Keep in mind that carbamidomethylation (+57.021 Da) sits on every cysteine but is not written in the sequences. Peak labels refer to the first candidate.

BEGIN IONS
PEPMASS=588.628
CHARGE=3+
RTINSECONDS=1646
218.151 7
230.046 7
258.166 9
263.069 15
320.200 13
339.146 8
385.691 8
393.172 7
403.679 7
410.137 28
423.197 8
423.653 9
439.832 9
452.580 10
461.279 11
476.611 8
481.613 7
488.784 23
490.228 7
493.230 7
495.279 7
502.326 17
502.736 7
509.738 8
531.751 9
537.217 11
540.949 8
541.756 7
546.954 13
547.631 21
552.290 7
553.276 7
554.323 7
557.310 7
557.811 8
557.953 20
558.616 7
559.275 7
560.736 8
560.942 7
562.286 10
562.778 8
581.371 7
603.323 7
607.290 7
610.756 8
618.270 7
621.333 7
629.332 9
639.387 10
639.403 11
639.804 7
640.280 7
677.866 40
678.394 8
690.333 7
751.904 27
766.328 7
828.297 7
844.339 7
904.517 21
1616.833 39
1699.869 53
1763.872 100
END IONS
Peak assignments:
ion	m/z
b2	263.069
y5++	320.200
b3	410.137
y4	502.326
y10++	621.333
y5	639.387
y11++	677.866
y7	904.517
y13	1616.833
precursor	1763.872
Possible peptides:
* M(+15.99)DFLEHAHQHTLIR: 0.99
Modified residues: oxidation on M1
Matched intensity: 35%
Cleavages seen: 7 of 13
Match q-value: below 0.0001
Source protein: MCP-signal associated domain protein (CCNA_02976, A0A0H3CB44)
Location: 1-14

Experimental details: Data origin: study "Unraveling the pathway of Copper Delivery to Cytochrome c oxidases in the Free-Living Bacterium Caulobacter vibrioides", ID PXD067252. The sample material stems from Caulobacter vibrioides NA1000. Conditions of this sample: strain: NA1000; material: whole cells. Peptides were generated by digestion with trypsin. Spectra were acquired on timsTOF Pro.